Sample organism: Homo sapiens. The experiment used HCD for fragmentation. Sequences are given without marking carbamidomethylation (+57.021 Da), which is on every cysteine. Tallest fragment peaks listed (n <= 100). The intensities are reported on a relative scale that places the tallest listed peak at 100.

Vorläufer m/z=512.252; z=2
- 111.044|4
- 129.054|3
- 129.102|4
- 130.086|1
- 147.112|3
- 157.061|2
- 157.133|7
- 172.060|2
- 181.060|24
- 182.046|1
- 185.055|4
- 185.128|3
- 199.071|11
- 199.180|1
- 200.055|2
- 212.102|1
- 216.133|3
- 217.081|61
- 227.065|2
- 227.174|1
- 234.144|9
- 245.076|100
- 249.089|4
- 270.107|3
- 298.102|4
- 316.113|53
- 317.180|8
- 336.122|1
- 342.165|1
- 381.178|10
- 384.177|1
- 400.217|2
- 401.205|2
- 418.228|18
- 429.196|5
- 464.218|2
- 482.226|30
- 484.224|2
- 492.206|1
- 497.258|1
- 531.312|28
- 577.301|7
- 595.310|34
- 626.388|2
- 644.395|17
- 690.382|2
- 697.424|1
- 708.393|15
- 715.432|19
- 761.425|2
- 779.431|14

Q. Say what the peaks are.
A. b2 at 245.076, a2 at 217.081, b3 at 316.113, y5 at 595.310, y4 at 482.226, y5-CH4SO at 531.312, y7-CH4SO at 715.432, y4-CH4SO at 418.228, y6-CH4SO at 644.395, y6 at 708.393, y7 at 779.431, y3 at 381.178, y2 at 234.144, y3-CH4SO at 317.180, internal-AL-CO at 157.133, y5-H2O at 577.301, b4 at 429.196, b3-H2O at 298.102, internal-TM(ox) at 249.089, y1-H2O at 129.102, internal-AL at 185.128, y2-H2O at 216.133, y1 at 147.112, y4-H2O at 464.218, y6-H2O at 690.382, b2-H2O at 227.065, y7-H2O at 761.425, internal-LL-CO at 199.180, internal-LL at 227.174, internal-TM(ox)S at 336.122, y1-NH3 at 130.086

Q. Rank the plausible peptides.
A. DEALLTM(ox)SK
Estimated confidence: 99%
Runners-up: none in contention

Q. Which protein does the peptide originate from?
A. Peptidyl-prolyl cis-trans isomerase FKBP3 (FKBP3, Q00688), residues 176 to 184.